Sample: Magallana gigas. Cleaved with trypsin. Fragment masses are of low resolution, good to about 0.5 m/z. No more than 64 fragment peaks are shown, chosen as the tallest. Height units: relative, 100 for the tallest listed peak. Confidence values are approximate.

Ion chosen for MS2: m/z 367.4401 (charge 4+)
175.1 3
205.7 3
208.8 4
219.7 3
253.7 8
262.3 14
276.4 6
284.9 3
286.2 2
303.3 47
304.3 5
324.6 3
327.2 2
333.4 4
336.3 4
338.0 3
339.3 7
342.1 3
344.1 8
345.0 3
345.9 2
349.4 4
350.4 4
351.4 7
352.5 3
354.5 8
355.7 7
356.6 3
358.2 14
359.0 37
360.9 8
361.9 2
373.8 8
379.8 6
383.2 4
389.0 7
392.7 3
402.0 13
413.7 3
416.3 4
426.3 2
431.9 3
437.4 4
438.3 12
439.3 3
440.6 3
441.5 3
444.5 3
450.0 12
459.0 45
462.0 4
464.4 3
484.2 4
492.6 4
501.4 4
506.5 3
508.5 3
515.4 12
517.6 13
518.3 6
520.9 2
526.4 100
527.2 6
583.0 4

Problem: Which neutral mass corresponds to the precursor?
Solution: In daltons, 1465.731, from (m/z − 1.00728) × 4.

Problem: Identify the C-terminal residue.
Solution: Arginine (R).

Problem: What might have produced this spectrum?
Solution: DHGQLNKEEIQR, probability 98%

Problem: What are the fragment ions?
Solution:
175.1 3 y1
205.7 3 ?
208.8 4 ?
219.7 3 ?
253.7 8 ?
262.3 14 y6-H2O+++
276.4 6 ?
284.9 3 ?
286.2 2 ?
303.3 47 y2
304.3 5 ?
324.6 3 ?
327.2 2 ?
333.4 4 ?
336.3 4 ?
338.0 3 ?
339.3 7 ?
342.1 3 ?
344.1 8 y8+++
345.0 3 ?
345.9 2 ?
349.4 4 ?
350.4 4 ?
351.4 7 ?
352.5 3 ?
354.5 8 ?
355.7 7 ?
356.6 3 ?
358.2 14 ?
359.0 37 ?
360.9 8 ?
361.9 2 ?
373.8 8 ?
379.8 6 ?
383.2 4 ?
389.0 7 ?
392.7 3 ?
402.0 13 y6++
413.7 3 ?
416.3 4 y3
426.3 2 ?
431.9 3 ?
437.4 4 ?
438.3 12 b4
439.3 3 b4 13C
440.6 3 ?
441.5 3 ?
444.5 3 ?
450.0 12 y7-H2O++
459.0 45 y7++
462.0 4 ?
464.4 3 ?
484.2 4 ?
492.6 4 ?
501.4 4 ?
506.5 3 ?
508.5 3 ?
515.4 12 y8++
517.6 13 b9-H2O++ or b9-NH3++
518.3 6 ?
520.9 2 ?
526.4 100 b9++
527.2 6 ?
583.0 4 ?

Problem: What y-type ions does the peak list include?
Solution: y1, y2, y3, y6, y7 and y8.

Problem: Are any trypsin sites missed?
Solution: Missed after K7; count 1.

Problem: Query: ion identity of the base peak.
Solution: m/z 526.4 is labelled b9++, which refers to the first 9 residues (DHGQLNKEE), charge 2+.

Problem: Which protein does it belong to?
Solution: Ras GTPase-activating-like protein IQGAP1 (A0A8W8HRH0), residues 714 to 725 (other genes whose proteins hold it: 2).